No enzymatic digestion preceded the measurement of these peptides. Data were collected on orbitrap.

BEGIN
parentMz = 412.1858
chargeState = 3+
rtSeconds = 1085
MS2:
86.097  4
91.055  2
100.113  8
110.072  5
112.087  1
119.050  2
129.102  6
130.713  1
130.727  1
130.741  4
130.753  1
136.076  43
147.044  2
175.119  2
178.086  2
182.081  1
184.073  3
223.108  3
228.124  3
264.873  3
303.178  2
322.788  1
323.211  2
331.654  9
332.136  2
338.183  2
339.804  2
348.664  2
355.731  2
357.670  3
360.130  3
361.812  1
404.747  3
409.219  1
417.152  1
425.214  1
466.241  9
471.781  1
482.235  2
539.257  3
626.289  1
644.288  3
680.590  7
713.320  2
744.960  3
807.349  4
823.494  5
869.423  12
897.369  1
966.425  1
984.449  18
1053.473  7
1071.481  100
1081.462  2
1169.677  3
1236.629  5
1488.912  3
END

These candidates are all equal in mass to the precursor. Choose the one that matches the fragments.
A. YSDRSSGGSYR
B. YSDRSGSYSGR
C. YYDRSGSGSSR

Selected: A, YSDRSSGGSYR.

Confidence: 99%
Peak labels:
1071.481  y10
136.076  imm(Y)
984.449  y9
869.423  y8
1053.473  y10-H2O
539.257  y5
223.108  a2
175.119  y1
713.320  y7
482.235  y4
338.183  y2
425.214  y3
897.369  b9
112.087  imm(R-NH3)
626.289  y6